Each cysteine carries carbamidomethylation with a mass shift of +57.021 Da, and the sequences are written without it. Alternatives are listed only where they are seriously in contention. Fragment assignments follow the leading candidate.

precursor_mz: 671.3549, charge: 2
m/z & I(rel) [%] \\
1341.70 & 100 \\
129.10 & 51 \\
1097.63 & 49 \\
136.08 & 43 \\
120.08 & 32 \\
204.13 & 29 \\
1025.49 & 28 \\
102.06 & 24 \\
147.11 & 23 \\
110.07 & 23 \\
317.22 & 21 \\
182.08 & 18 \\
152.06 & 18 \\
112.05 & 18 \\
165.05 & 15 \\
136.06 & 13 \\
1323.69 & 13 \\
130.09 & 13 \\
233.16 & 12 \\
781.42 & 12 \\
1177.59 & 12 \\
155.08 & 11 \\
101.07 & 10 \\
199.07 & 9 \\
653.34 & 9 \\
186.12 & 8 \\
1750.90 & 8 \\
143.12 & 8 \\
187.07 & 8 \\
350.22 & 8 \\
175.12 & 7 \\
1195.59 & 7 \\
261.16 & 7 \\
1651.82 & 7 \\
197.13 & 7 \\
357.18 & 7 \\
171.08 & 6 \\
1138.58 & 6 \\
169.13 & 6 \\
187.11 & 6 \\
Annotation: y1 +K = 147.11, y2 +G = 204.13, y3 +L = 317.22, y10 = 1097.63, b9 = 1025.49, b10 +L = 1138.58, b11 +G = 1195.59, y1-18 = 129.10, y1-17 = 130.09, y2-18 = 186.12, y2-17 = 187.11, b11-18 = 1177.59, a1 = 102.06, precursor = 1341.70
Proposed sequence: EDLRLPEGDLGK
Certainty: 90%
PTMs: none
Chemical formula: C57H96N16O21
Error: +1.2 ppm
Species: Mus musculus

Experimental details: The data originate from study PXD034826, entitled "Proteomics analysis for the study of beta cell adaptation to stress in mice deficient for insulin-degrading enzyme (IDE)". The sample material stems from Mus musculus. Conditions of this sample: strain: NOD; material: pancreatic islets. Enzyme used for proteolysis: trypsin. The experiment used timsTOF as its mass spectrometer. These are deconvoluted peaks, so an ion of higher charge, the precursor included, can appear at its 1+ m/z.